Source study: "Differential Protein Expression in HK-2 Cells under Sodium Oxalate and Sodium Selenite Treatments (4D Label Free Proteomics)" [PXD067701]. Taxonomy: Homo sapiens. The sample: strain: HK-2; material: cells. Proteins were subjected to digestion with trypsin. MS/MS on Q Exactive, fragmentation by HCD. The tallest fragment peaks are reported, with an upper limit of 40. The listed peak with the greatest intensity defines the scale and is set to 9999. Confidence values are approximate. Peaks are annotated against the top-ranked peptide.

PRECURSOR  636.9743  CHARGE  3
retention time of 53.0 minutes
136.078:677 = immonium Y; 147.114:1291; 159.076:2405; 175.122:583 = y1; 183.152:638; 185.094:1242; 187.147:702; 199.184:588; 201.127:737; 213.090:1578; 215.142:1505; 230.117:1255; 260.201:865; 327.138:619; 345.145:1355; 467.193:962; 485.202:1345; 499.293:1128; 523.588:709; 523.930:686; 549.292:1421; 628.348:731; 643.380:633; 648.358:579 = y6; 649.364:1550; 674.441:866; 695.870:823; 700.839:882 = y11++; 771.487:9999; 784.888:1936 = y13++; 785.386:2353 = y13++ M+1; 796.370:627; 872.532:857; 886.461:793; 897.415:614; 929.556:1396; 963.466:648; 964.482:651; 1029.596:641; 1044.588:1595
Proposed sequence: GAPDPAWDWQHVGPGYR
Reliability: 40%
Next best: nothing close